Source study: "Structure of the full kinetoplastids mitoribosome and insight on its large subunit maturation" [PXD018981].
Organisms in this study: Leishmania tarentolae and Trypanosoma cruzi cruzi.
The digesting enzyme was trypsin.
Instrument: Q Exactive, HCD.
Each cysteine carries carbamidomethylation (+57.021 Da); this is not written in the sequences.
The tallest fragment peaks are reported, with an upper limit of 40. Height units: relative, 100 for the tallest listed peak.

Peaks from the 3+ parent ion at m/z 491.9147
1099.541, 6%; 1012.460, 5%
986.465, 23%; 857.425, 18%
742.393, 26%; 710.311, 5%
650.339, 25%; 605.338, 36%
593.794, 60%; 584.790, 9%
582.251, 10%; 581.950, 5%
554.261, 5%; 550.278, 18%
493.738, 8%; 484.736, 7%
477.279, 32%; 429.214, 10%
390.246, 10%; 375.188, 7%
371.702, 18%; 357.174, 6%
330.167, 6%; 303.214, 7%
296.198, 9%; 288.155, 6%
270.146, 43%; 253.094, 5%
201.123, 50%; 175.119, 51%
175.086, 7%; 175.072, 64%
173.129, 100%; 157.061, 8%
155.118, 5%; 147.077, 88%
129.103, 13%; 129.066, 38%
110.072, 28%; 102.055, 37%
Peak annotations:
- 175.119: y1 +R
- 303.214: y2 +K
- 390.246: y3 +S
- 477.279: y4 +S
- 605.338: y5 +Q
- 742.393: y6 +H
- 371.702: y6(2+)
- 857.425: y7 +D
- 429.214: y7(2+)
- 986.465: y8 +E
- 493.738: y8(2+)
- 1099.541: y9 +L
- 550.278: y9(2+)
- 593.794: y10(2+) +S
- 650.339: y11(2+) +L
- 175.072: b2 +SS
- 288.155: b3 +L
- 375.188: b4 +S
- 484.736: y8-H2O(2+)
- 584.790: y10-H2O(2+)
- 157.061: b2-H2O
- 270.146: b3-H2O
- 357.174: b4-H2O
- 147.077: a2
- 173.129: int. SL-CO
- 201.123: int. SL
- 253.094: int. DH
- 330.167: int. SLE
- 102.055: imm E
- 110.072: imm H
Candidate: SSLSLEDHQSSKR
Confidence: 0.99
Could also be: none close
Mods: none | Formula: C59H100N20O24 | Bonds covered: 11 of 12 | Species: Leishmania tarentolae | Stretches of unproven order: none